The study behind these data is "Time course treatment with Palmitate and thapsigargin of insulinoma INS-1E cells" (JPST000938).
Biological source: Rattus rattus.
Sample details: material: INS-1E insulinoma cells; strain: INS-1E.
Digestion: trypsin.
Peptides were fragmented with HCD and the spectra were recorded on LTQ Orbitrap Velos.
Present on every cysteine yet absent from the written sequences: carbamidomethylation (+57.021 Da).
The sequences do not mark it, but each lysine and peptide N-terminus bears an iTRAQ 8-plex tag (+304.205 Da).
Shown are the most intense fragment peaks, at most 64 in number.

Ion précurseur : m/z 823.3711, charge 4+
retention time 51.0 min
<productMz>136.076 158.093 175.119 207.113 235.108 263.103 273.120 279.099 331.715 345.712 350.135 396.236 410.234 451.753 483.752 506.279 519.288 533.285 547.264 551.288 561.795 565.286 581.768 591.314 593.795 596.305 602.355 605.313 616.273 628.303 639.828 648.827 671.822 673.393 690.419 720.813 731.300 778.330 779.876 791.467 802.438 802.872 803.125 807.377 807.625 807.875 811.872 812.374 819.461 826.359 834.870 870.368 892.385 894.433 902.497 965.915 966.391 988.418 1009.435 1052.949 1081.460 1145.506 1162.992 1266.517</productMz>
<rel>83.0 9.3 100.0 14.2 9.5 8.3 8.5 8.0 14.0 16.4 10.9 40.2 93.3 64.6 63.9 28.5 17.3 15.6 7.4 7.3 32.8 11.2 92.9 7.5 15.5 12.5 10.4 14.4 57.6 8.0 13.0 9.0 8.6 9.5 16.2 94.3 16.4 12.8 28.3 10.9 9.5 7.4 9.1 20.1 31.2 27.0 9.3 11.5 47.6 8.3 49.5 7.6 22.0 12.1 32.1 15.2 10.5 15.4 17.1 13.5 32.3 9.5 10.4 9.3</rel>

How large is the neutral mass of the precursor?
First m/z − 1.00728, then × 4: 3289.455 Da.

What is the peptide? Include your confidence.
RSAAEM[Oxidation]YGSSFDLDYDFQRDYYDR
Reliability: very high

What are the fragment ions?
immonium Y at 136.076, y1-17 at 158.093, y1 at 175.119, internal-SF-28 at 207.113, internal-SF at 235.108, internal-FD at 263.103, y2-17 at 273.120, internal-DY at 279.099, b4^2+ at 345.712, internal-SFD at 350.135, b5^2+ at 410.234, b6^2+ at 483.752, internal-DFQR at 547.264, b7^2+ at 565.286, y8^2+ at 581.768, b8^2+ at 593.795, b3-17 at 602.355, y4 at 616.273, b9-18^2+ at 628.303, b10-18^2+ at 671.822, b4-17 at 673.393, b4 at 690.419, y10^2+ at 720.813, y5 at 731.300, y11^2+ at 778.330, a5 at 791.467, b5-17 at 802.438, b12-18^2+ at 802.872, parent-64^4+ at 807.377, parent-64^4+ isotope at 807.625, parent-64^4+ 2nd isotope at 807.875, b12^2+ at 811.872, b12^2+ isotope at 812.374, b5 at 819.461, y12-17^2+ at 826.359, y12^2+ at 834.870, y6-17 at 870.368, y13^2+ at 892.385, b6-64 at 902.497, y14^2+ at 965.915, y15^2+ at 1009.435, y16^2+ at 1052.949, y17^2+ at 1081.460, y8-17 at 1145.506, y18^2+ at 1162.992